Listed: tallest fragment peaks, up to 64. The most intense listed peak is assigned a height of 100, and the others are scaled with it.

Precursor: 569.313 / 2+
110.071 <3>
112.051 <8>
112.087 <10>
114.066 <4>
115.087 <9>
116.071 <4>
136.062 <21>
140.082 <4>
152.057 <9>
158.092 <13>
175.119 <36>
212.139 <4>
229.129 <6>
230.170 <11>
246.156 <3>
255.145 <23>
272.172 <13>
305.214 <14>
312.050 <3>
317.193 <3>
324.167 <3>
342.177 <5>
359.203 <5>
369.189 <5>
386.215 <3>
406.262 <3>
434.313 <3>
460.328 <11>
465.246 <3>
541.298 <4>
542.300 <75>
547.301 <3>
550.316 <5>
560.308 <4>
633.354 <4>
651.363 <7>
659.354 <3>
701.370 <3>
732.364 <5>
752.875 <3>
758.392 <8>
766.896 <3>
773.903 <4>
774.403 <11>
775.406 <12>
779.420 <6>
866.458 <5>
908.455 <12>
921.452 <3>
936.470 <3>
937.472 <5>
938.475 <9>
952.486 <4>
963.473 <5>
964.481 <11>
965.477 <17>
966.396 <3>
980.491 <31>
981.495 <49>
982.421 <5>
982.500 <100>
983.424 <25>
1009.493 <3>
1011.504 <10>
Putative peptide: (tmtpro)-TGSTQSPR
Estimated confidence: near certain, 99%
Molecular formula: C40[13C]7H81N13[15N]2O17; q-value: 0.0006; Source protein: TGF-beta-activated kinase 1 and MAP3K7-binding protein 3 (TAB3, Q8N5C8); Residues: 667-674; Precursor neutral mass: 1136.611 Da; Residues the ladder does not order: G2-S3
Peak assignments: y1 at 175.12, y2-NH3 at 255.15, cleaved tag at 305.21, y2 at 272.17, y1-NH3 at 158.09, R-NH3 immonium at 112.09, b4 at 651.36, b5 at 779.42, b3 at 550.32, y3-NH3 at 342.18, y7 at 732.36, b6 at 866.46, y3 at 359.20, b4-H2O at 633.35, p-H2O++ at 560.31, b1 at 406.26

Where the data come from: The sample analysed here came from Homo sapiens. Proteins were proteolysed with trypsin. Tandem mass spectra were obtained on Orbitrap Exploris 480 by means of HCD fragmentation.